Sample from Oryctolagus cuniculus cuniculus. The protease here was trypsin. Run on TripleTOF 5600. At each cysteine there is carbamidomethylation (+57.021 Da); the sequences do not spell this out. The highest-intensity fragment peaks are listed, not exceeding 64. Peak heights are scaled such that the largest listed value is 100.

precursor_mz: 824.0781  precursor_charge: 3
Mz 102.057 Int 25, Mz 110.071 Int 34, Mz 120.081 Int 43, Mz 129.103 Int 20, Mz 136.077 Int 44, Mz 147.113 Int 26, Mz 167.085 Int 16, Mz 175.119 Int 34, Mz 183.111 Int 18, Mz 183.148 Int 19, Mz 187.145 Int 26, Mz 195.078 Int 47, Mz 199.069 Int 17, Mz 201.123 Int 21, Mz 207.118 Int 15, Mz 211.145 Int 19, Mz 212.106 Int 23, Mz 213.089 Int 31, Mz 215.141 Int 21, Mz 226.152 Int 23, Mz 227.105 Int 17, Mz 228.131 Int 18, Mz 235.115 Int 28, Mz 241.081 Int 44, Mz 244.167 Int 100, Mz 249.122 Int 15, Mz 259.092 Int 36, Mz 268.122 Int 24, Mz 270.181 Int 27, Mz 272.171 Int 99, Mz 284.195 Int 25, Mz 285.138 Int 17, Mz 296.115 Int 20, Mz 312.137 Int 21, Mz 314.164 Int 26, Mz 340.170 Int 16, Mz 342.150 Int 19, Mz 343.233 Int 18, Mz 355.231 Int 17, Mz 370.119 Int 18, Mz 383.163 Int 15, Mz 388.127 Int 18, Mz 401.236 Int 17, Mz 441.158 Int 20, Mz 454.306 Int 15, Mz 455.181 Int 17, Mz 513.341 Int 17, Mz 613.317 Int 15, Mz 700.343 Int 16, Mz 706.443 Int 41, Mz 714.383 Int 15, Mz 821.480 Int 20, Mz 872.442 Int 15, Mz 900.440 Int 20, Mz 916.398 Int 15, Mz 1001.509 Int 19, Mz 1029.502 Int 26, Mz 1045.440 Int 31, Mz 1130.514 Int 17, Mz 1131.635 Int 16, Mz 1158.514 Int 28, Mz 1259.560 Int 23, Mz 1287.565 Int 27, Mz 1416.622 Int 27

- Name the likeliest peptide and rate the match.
  LTDVERGEEEEEEEALVAVVPK (prob. 99%)

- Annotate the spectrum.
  {"Imm-E": 102.06, "y1-H2O": 129.10, "y1": 147.11, "a2": 187.15, "b2": 215.14, "y2": 244.17, "VAV internal": 270.18, "y3": 343.23, "y5": 513.34, "b6": 714.38, "b8": 900.44, "b9": 1029.50, "b10": 1158.51, "b11": 1287.57, "b12": 1416.62}

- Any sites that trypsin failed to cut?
  Yes, 1: after R6.

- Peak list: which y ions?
  y1, y2, y3 and y5.

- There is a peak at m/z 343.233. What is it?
  m/z 343.233 represents y3, namely the last 3 residues (VPK), charge 1+.